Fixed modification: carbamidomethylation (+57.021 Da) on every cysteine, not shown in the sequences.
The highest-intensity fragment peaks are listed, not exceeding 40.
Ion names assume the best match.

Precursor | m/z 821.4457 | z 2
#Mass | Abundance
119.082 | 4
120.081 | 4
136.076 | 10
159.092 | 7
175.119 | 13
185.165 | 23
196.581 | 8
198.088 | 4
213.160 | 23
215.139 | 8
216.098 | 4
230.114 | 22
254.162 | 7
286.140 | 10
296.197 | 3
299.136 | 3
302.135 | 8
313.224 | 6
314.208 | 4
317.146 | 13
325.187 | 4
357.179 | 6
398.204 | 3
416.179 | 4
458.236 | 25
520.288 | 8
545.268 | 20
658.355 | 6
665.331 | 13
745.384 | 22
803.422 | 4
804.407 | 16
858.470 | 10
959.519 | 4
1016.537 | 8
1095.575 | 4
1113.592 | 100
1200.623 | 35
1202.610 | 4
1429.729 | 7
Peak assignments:
y1 +R 175.12
y4 +PGE 458.24
y5 +S 545.27
y6 +L 658.36
y7 +S 745.38
y8 +L 858.47
y9 +T 959.52
y10 +G 1016.54
y11 +P 1113.59
y12 +S 1200.62
y14 +TQ 1429.73
b2 +VL 213.16
b3 +T 314.21
y11-H2O 1095.58
b3-H2O 296.20
a2 185.17
int(QS-H2O) 198.09
int(LT) 215.14
int(QS) 216.10
int(TQ) 230.11
int(TQS-H2O) 299.14
int(TQS) 317.15
Peptide: VLTQSPGTLSLSPGER
P(correct): 0.99
Modifications: none
Calculated monoisotopic mass: 1640.8733 Da
Error: +2.1 ppm
Intensity explained: 74%
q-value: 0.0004
Source protein: Immunoglobulin kappa variable 3-20 (IGKV3-20, P01619)
Taxon: Homo sapiens
Observed mass: 1640.877 Da
Specificity: one end was not made by the enzyme

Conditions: The sample material stems from Homo sapiens. Experimental condition: material: sputum. The digest was prepared with trypsin. Run on Q Exactive HF.